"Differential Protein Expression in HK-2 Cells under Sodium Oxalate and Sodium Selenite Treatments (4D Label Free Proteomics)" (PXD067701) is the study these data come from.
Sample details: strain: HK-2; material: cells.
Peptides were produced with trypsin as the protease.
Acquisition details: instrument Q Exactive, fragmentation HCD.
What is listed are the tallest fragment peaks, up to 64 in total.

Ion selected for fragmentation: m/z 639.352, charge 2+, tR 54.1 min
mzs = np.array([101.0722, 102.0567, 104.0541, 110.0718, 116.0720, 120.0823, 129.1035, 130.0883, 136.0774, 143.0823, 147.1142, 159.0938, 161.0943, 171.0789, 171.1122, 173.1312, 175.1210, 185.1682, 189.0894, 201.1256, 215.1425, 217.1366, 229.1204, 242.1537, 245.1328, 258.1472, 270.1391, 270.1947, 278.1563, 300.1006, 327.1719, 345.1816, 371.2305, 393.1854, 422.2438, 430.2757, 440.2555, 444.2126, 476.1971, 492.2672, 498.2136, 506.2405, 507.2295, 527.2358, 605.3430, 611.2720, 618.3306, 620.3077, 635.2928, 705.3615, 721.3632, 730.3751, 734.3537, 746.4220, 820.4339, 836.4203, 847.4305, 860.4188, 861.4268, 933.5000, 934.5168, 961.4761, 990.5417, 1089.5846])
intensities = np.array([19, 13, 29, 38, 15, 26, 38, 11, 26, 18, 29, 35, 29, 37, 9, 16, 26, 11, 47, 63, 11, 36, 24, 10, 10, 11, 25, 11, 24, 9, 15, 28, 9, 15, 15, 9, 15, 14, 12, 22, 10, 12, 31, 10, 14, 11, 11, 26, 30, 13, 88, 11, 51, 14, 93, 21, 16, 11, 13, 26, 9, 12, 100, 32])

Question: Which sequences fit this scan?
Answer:
1. STVGLVTLNDMK (99%)

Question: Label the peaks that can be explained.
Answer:
immonium M: 104.0541
y(1)-H2O: 129.1035
y(1)-NH3: 130.0883
y(1): 147.1142
a(2): 161.0943
b(2)-H2O: 171.0789
TV-CO internal: 173.1312
b(2): 189.0894
TV internal: 201.1256
TL internal: 215.1425
TVG internal: 258.1472
y(2): 278.1563
b(4)-H2O: 327.1719
b(4): 345.1816
TVGL internal: 371.2305
y(3): 393.1854
b(5)-H2O: 440.2555
TLND internal: 444.2126
y(4): 507.2295
y(6): 721.3632
y(7): 820.4339
y(9): 990.5417

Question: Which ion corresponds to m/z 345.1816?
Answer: m/z 345.1816 corresponds to b(4), i.e. the first 4 residues (STVG), charge 1+.

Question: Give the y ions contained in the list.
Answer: y1, y2, y3, y4, y6, y7 and y9.